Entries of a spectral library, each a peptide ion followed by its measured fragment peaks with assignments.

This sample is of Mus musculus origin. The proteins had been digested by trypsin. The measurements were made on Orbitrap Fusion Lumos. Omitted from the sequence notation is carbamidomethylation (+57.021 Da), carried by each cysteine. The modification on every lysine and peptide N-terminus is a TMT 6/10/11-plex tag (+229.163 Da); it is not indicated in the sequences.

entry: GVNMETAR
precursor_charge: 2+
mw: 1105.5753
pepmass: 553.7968
Mz: [158.093,173.092,173.150,175.119,176.160,186.153,188.160,229.130,230.171,246.157,273.213,287.192,301.208,347.205,358.266,376.277,386.261,395.248,456.294,473.257,500.305,565.320,586.305,603.351,607.290,631.345,633.415,678.404,721.332,732.393,760.388,843.425,861.436,877.422,947.539,948.460,948.536,949.459,951.544,952.468]
relInt: [27,8,8,81,8,9,11,10,100,8,9,17,10,28,16,35,14,30,14,24,55,15,11,15,8,35,17,11,8,16,39,8,16,14,10,23,27,56,21,46]
label: ["y1-NH3","internal-TA",null,"y1",null,null,null,"y2-NH3","whole tag","y2",null,"b1",null,"y3","a2",null,"b2",null,null,null,"b3",null,null,"a4","y5","b4",null,null,"y6","a5","b5","b6-H2O","b6",null,null,null,null,null,null,null]
Posterior probability: 0.99

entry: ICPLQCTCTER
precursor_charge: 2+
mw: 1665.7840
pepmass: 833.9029
Mz: [133.043,158.093,175.119,176.160,183.150,186.154,188.160,211.145,230.171,258.091,262.086,304.163,315.260,339.204,343.255,371.176,373.119,388.203,405.211,412.277,475.291,499.235,503.286,565.242,600.339,666.289,685.429,713.424,813.488,826.320,841.482,937.353,954.379,1067.463,1164.516,1324.547,1437.632,1508.668,1509.668,1512.678]
relInt: [12,5,30,4,6,4,7,5,100,3,6,5,36,12,32,14,4,4,4,5,14,10,37,5,4,6,9,17,4,8,13,4,7,4,24,19,4,7,16,11]
label: ["Imm-C(cam)","y1-NH3","y1",null,"internal-PL-CO",null,null,"internal-PL","whole tag","internal-CP","internal-CT","y2","a1","internal-PLQ","b1","internal-CPL",null,null,"y3",null,"a2","internal-CPLQ","b2","y4","b3","y5","a4","b4","a5","y6","b5","y7-NH3","y7","y8","y9","y10",null,null,null,null]
Posterior probability: 0.99

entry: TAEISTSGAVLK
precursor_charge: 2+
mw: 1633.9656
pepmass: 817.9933
Mz: [149.060,173.150,175.157,176.160,186.153,188.160,230.171,248.181,287.192,303.224,331.219,374.261,376.277,386.167,402.256,489.361,503.304,531.298,588.429,616.388,620.365,644.382,716.488,731.414,803.519,804.467,814.452,832.462,904.568,919.494,958.503,976.515,991.599,1019.558,1047.552,1146.621,1239.722,1259.703,1477.845,1479.854]
relInt: [7,8,4,10,6,8,100,16,8,15,26,7,46,4,17,29,13,56,8,6,6,20,7,12,10,3,6,4,7,4,5,11,11,5,17,9,4,5,5,5]
label: [null,null,null,null,null,null,"whole tag",null,null,"a1","b1","a2","y1",null,"b2","y2","a3","b3","y3","a4",null,"b4","y5","b5","y6","a6","b6-H2O","b6","y7","b7","b8-H2O","b8","y8","a9","b9","b10",null,"b11",null,null]
Posterior probability: 0.99

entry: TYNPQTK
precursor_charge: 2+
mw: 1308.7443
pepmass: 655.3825
Mz: [120.081,140.082,158.093,173.150,175.119,175.156,176.160,188.160,226.119,230.170,248.181,254.162,255.145,272.172,287.193,303.224,313.208,316.218,331.218,344.213,376.276,447.259,466.286,475.254,477.324,494.282,558.287,580.330,605.382,608.324,622.873,629.328,700.364,702.435,816.480,849.389,958.399,975.421,1152.626,1154.631]
relInt: [4,4,4,6,26,3,6,6,4,54,10,3,11,100,3,5,3,5,18,10,15,3,5,5,12,7,3,7,4,20,7,7,3,29,4,3,4,18,7,6]
label: [null,null,null,null,null,null,null,null,null,"whole tag",null,null,null,null,null,"a1",null,null,"b1",null,"y1",null,"a2",null,"y2","b2",null,"a3","y3","b3",null,null,null,"y4","y5",null,null,null,null,null]
Posterior probability: 0.99

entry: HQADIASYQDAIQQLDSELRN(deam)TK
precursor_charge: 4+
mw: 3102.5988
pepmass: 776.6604
Mz: [136.076,223.108,230.171,244.093,248.148,248.181,283.667,315.131,341.180,367.230,376.277,383.725,397.722,431.272,433.241,467.752,477.324,495.289,539.310,566.326,592.351,592.802,601.295,681.353,717.395,717.896,735.369,772.914,781.424,791.911,794.437,837.966,838.468,865.474,873.485,873.986,930.999,934.496,952.505,1097.564]
relInt: [49,16,31,12,16,9,13,10,91,23,16,23,21,9,17,22,74,15,26,10,15,14,10,100,10,10,42,12,16,8,27,10,11,32,11,14,11,27,14,9]
label: ["Imm-Y",null,"whole tag","internal-QD","b2²⁺",null,"b3²⁺","internal-QAD","b4²⁺","b1","y1",null,"b5²⁺","y5²⁺","b6²⁺","b7-H2O²⁺","y2","b2","y7²⁺","b3","y3",null,null,"b4","y10²⁺","y10²⁺ 13C",null,"y11-NH3²⁺","y11²⁺",null,"b5","y12²⁺","y12²⁺ 13C","b6","y13²⁺","y13²⁺ 13C","y14²⁺","b7-H2O","b7","b8-H2O"]
Posterior probability: 0.99